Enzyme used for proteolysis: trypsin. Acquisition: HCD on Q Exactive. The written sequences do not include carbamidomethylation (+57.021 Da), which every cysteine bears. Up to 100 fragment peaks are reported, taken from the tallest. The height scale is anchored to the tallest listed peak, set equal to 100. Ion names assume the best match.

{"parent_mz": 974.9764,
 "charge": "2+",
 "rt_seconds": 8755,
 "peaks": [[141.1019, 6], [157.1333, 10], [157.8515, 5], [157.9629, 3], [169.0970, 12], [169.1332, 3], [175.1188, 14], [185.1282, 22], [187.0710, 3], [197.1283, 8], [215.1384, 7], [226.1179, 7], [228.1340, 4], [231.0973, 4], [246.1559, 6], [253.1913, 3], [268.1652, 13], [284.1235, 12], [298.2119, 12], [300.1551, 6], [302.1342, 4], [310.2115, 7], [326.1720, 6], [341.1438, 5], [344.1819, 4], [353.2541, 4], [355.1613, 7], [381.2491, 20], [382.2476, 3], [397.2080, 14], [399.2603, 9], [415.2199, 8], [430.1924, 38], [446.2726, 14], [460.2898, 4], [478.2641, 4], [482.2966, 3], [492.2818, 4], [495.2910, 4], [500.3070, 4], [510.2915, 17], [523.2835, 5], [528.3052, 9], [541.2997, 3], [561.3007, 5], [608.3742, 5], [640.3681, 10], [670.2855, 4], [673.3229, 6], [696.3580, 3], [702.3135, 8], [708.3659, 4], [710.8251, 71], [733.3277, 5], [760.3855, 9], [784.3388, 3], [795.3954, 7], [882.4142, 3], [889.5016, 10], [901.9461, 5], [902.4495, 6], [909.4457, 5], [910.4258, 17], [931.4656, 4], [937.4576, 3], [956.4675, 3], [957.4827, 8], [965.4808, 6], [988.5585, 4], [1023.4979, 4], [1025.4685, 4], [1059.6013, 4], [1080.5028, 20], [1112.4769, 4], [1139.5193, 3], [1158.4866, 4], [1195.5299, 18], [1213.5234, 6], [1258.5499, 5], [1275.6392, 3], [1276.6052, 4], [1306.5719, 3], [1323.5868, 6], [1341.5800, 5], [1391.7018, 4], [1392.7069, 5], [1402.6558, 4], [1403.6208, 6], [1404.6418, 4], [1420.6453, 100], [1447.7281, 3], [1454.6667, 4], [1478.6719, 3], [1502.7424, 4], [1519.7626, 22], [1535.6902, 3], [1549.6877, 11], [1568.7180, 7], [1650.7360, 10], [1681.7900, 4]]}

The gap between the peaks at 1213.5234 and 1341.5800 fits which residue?
Subtraction gives 128.0566, which matches the residue mass of glutamine (Q) (128.0586).

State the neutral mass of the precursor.
1947.938 Da, the result of (m/z minus 1.00728) times 2.

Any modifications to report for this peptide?
No modifications to list.

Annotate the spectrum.
430.19 → y5
1112.48 → y11
1213.52 → y12
1341.58 → y13
1454.67 → y14
1568.72 → y15
1681.79 → y16
169.10 → b2
268.17 → b3
381.25 → b4
495.29 → b5
608.37 → b6
1391.70 → b13
696.36 → b13++
1519.76 → b14
760.39 → b14++
901.95 → b17++
937.46 → b18++
882.41 → y17-NH3++
478.26 → b5-NH3
1502.74 → b14-NH3
141.10 → a2
353.25 → a4
284.12 → internal PAD
310.21 → internal PVL
355.16 → internal PADA
902.45 → b17++ M+1
1392.71 → b13 M+1

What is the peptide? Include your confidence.
APVLNLQTSGSHWQPADAG, probability 99%

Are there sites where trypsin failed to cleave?
Zero.